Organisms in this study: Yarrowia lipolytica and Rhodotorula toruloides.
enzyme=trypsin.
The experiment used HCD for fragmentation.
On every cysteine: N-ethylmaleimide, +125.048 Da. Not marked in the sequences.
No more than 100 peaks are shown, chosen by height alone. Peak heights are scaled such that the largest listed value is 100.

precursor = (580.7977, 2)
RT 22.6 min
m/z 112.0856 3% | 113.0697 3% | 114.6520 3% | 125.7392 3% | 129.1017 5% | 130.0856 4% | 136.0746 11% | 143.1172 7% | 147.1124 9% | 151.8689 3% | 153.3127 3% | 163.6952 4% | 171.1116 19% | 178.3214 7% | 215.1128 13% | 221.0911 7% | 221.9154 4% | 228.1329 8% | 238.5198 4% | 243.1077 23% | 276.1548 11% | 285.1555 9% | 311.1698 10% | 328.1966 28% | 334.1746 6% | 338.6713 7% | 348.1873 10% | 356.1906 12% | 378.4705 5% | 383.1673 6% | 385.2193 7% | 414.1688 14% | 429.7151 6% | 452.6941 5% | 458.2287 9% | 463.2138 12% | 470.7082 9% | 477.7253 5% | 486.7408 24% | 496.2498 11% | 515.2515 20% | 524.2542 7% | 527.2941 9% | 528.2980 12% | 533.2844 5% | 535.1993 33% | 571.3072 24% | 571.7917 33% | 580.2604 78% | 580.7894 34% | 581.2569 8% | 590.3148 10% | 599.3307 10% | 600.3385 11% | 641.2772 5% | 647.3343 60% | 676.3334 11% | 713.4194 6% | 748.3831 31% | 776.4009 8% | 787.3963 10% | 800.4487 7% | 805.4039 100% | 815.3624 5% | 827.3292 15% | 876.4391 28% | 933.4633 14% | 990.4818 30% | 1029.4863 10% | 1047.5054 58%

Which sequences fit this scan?
LGGGAGTGGSGLEK, 99%

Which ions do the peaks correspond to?
y9: 805.40
y7: 647.33
y13: 1047.51
precursor-18^2+: 571.79
y8: 748.38
y12: 990.48
y10: 876.44
a5: 328.20
y12-18^2+: 486.74
GGGA internal: 243.11
y13-18^2+: 515.25
b2: 171.11
y11: 933.46
b5: 356.19
y2: 276.15
b7-18: 496.25
y6: 590.31
y13-18: 1029.49
y9-18: 787.40
b4: 285.16
y11-18^2+: 458.23
y1: 147.11
b3: 228.13
a2: 143.12
y13^2+: 524.25
y10-18^2+: 429.72
y1-18: 129.10
y5: 533.28
y1-17: 130.09

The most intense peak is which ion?
Identity of m/z 805.4039: y9 - the last 9 residues (GTGGSGLEK), charge 1+.

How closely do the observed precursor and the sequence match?
Taking 580.7989 as the calculated m/z, the error equals -2.1 ppm.

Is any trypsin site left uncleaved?
Count: 0.